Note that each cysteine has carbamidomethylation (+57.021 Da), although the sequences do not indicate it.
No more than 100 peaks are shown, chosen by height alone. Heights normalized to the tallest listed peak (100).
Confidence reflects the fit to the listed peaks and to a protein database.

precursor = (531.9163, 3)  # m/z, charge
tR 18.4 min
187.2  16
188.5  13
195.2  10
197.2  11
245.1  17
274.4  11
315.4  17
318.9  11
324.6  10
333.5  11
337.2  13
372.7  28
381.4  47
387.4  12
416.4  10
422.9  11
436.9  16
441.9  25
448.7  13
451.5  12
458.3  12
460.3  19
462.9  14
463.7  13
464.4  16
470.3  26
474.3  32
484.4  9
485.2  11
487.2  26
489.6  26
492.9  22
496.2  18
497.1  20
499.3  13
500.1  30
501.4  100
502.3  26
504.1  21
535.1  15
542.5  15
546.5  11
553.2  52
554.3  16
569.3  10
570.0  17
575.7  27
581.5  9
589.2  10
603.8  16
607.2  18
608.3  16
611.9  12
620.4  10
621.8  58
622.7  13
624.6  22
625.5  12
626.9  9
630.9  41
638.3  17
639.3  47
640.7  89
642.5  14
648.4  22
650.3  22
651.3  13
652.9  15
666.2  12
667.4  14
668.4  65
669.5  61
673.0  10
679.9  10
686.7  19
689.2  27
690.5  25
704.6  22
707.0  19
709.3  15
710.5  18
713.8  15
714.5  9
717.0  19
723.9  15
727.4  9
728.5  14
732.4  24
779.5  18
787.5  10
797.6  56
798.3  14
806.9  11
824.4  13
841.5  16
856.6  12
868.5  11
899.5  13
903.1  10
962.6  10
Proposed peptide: GEKGEPAKEN(+0.98)GDYAK (high)
PTMs: deamidation on N10
Formula: C67H104N18O27
Calculated monoisotopic mass: 1592.7318 Da
Explained intensity: 27%
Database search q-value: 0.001
Assignments: 381.4 = y(3), 553.2 = y(5), 668.4 = y(6), 611.9 = y(11)^2, 640.7 = y(12)^2, 704.6 = y(13)^2, 187.2 = b(2), 315.4 = b(3), 501.4 = b(5), 689.2 = b(13)^2, 797.6 = b(8) or y(7), 502.3 = b(5) isotope, 554.3 = y(5) isotope

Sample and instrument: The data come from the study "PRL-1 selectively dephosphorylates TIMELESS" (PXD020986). The sample derives from Drosophila melanogaster. S2 cells transfected with kinases, tagged TIM/PER and PRL-1 or PRL-1 dsRNA; copper induction, MG132 and cycloheximide; immunoprecipitation, SDS-PAGE band excision, in-gel digestion; LTQ Orbitrap Elite phosphosite identification (Proteome Discoverer msf results). The sample: strain: S2; material: cells, immunoprecipitated gel band. Enzymatic digestion was performed using trypsin. Instrument and fragmentation method: LTQ Orbitrap Elite, CID. MS2 resolution: low (0.5 m/z tolerance).